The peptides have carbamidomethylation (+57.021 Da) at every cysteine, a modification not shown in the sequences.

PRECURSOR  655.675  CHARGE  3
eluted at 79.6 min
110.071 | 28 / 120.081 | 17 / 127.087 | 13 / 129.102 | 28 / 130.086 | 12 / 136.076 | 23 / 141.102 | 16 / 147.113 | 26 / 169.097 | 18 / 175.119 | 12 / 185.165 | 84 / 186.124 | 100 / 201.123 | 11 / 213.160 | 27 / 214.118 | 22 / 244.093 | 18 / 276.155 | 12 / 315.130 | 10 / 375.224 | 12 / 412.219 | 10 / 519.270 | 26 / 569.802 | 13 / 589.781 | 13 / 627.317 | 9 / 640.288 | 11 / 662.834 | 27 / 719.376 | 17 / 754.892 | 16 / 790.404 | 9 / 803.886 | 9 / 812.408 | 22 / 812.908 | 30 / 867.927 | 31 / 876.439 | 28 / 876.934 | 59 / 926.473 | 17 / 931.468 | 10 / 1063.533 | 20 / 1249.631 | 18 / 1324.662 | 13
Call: VLSSSEISVHWEHVVEK, 0.90
Modified residues: none
Formula: C88H137N23O28
Intensity explained: 42%
Backbone bonds with an ion: 7 of 16
Protein's organism: Bos taurus
Precursor neutral mass: 1964.003 Da
Residues the ladder does not order: V1-L2, S3-I7, S8-V9, W11-V14
Peak assignments:
110.071 immonium H
129.102 y1-H2O
130.086 y1-NH3
147.113 y1
185.165 a2
213.160 b2
276.155 y2
375.224 y3
867.927 y15-H2O++
876.934 y15++
926.473 y7
1063.533 y8
1249.631 y10

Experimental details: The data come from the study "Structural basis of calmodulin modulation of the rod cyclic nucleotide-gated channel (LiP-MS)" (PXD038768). Species sampled: Bos taurus. Experimental condition: material: rod outer segment membranes. Proteolytic enzyme: trypsin. MS/MS on Orbitrap Exploris 480, fragmentation by HCD.